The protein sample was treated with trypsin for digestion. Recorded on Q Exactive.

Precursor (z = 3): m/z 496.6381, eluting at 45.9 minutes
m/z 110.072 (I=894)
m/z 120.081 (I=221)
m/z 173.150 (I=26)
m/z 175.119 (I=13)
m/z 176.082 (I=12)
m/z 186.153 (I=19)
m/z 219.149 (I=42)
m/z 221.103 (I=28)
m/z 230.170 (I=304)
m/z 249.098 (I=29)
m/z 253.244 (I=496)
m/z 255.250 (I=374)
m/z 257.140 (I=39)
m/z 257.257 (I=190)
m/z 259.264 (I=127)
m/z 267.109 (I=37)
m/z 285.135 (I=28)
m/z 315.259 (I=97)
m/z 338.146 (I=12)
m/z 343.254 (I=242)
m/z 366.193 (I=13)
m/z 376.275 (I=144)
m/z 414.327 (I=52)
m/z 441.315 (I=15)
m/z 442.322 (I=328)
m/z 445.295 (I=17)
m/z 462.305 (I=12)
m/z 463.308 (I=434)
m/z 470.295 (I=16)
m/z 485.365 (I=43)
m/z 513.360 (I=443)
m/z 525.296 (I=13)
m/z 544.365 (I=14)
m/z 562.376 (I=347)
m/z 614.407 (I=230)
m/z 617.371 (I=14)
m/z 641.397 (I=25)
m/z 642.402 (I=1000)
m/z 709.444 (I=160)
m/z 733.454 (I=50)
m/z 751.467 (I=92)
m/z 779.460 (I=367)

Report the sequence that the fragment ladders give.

The precursor ion at m/z 496.6381 carries charge 3+, so its neutral mass is 1486.892 Da.

y-ion series, C-terminus onward, starting at 19.018 (water plus a proton):
y1 376.275: +357.257 = K(+229.16)
y2 463.308: +87.033 = S
y3 562.376: +99.068 = V
y4 709.444: +147.068 = F
The whole peptide (MH+) lies 778.46 above the last y ion, matching a stretch that the mass alone does not identify

b fragments, read from the N-terminus, starting with one proton (1.007):
b1 343.254: +342.247 = L/I with the terminal +229.16
b2 442.322: +99.068 = V
b3 513.360: +71.038 = A
b4 642.402: +129.042 = E
b5 779.460: +137.058 = H

The peptide (+229.16)-LVAEHFVSK(+229.16) is the match, with a theoretical mass of 1486.891 Da. The masses do not tell L from I, so that choice is not read from the ladders.

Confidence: near certain, 99%
Identified fragments: 376.275 [y1] | 463.308 [y2] | 562.376 [y3] | 709.444 [y4] | 343.254 [b1] | 442.322 [b2] | 513.360 [b3] | 642.402 [b4] | 779.460 [b5] | 445.295 [y2-H2O] | 544.365 [y3-H2O] | 315.259 [a1] | 414.327 [a2] | 485.365 [a3] | 614.407 [a4] | 751.467 [a5] | 249.098 [internal EH-H2O] | 257.140 [internal HF-CO] | 267.109 [internal EH] | 285.135 [internal HF] | 338.146 [internal AEH] | 110.072 [immonium H] | 120.081 [immonium F] | 230.170 [cleaved tag]